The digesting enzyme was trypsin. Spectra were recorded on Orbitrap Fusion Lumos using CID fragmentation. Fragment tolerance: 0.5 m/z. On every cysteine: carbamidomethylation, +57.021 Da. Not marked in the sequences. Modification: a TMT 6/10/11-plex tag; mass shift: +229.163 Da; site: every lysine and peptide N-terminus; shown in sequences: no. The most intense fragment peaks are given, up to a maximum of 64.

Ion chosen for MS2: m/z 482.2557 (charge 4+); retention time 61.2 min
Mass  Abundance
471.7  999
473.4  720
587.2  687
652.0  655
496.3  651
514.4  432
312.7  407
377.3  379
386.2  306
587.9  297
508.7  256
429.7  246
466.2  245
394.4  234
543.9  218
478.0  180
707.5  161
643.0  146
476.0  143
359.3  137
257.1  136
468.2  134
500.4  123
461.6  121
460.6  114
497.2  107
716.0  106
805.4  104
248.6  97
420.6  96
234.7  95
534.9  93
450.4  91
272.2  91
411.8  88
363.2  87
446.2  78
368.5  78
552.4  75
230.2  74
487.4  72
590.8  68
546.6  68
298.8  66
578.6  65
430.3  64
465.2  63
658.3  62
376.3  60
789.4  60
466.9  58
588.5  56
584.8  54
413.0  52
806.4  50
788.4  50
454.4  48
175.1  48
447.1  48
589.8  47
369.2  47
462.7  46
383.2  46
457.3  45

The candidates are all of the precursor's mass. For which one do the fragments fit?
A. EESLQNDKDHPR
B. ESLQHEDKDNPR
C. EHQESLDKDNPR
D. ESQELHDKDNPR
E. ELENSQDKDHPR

Answer: C
Matched b and y ions by option: 5 for A, 14 for B, 22 for C, 12 for D and 5 for E.

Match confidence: secure, 99%
Fragment ions:
mz,ion
175.1,y1
272.2,y2
386.2,y3
429.7,y5²⁺
487.4,y6²⁺
543.9,y7²⁺
363.2,y7³⁺
587.2,y8²⁺
652.0,y9²⁺
716.0,y10²⁺
359.3,b1
496.3,b2
248.6,b2²⁺
312.7,b3²⁺
377.3,b4²⁺
476.0,b8³⁺
514.4,b9³⁺
369.2,y3-NH3
643.0,y9-H2O²⁺
468.2,a2 or b6-H2O²⁺
534.9,b7²⁺ or y7-H2O²⁺
497.2,b2 13C